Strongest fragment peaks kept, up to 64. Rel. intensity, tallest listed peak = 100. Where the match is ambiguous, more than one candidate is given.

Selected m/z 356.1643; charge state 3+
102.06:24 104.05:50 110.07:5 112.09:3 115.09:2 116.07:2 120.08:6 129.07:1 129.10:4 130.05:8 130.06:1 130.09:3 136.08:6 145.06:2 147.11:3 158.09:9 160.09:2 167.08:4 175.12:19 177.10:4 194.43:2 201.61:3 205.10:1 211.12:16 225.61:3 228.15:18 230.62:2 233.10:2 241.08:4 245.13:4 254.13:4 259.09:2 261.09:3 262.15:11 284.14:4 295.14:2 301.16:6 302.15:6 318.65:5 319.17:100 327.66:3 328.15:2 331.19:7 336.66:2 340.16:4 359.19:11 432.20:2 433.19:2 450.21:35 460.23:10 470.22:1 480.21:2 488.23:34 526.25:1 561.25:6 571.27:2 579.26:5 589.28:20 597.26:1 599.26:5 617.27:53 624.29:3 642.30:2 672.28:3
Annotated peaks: {"175.12": "y1 +R", "262.15": "y2 +S", "319.17": "y3 +G", "160.09": "y3++", "450.21": "y4 +M", "225.61": "y4++", "579.26": "y5 +E", "228.15": "b2 +AR", "359.19": "b3 +M", "488.23": "b4 +E", "617.27": "b5 +E", "158.09": "y1-NH3", "245.13": "y2-NH3", "301.16": "y3-H2O", "302.15": "y3-NH3", "432.20": "y4-H2O", "433.19": "y4-NH3", "561.25": "y5-H2O", "211.12": "b2-NH3", "470.22": "b4-H2O", "599.26": "b5-H2O", "331.19": "a3", "460.23": "a4", "589.28": "a5", "145.06": "int. GS", "233.10": "int. ME-CO", "241.08": "int. EE-H2O", "259.09": "int. EE", "261.09": "int. ME", "102.06": "imm E", "104.05": "imm M", "112.09": "imm R-NH3"}
Suggested sequence: ARMEEMGSR
Confidence in the match: 99%
Modified residues: none
Chemical formula: C40H71N15O15S2
Calculated monoisotopic mass: 1065.4695 Da
Precursor error: +1.4 ppm
Organism: Homo sapiens
Observed mass: 1065.471 Da
Stretches of unproven order: A1-R2

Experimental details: Origin (species): Homo sapiens. Sample conditions: material: blood plasma; clinical group: obesity; extract: undepleted plasma digest. Digestion: trypsin. Fragmented by HCD.